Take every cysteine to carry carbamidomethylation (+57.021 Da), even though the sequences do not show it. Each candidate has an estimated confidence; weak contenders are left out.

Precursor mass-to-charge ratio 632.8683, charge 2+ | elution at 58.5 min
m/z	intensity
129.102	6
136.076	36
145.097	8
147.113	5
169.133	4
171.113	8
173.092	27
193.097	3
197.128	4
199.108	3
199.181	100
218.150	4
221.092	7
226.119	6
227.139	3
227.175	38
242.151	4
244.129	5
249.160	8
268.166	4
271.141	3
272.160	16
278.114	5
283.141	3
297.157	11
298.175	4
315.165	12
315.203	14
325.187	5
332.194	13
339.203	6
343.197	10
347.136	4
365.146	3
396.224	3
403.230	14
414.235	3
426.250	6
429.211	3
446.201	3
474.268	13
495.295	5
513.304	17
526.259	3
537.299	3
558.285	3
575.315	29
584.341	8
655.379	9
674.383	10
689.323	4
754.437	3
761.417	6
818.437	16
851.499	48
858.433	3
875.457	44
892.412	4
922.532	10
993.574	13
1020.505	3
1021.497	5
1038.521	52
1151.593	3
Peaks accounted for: 851.499 y(9) | 173.092 b(2) | 513.304 y(5) | 272.160 b(3) | 315.203 y(3) | 993.574 y(11) | 922.532 y(10) | 343.197 b(4) | 655.379 y(7) | 145.097 a(2) | 584.341 y(6) | 339.203 int(VAAP) | 426.250 y(9)++ | 129.102 y(1)-H2O | 325.187 b(4)-H2O | 495.295 y(5)-H2O | 147.113 y(1) | 242.151 int(AVA) | 218.150 y(2) | 298.175 y(3)-NH3 | 268.166 int(APV) | 754.437 y(8) | 396.224 b(5)-H2O | 414.235 b(5)
Candidate: TAVAAPVAAPTPAK - 99%
Molecular formula: C57H97N15O17
Precursor mass error: +2.7 ppm
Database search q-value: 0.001
Cleavage: one end was not made by the enzyme
Stretches of unproven order: T1-A2, P10-T11

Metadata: In terms of species, the sample is from Dreissena rostriformis bugensis. Sample conditions: material: digestive gland. The digest was prepared with trypsin. Tandem mass spectra were obtained on Q Exactive HF-X.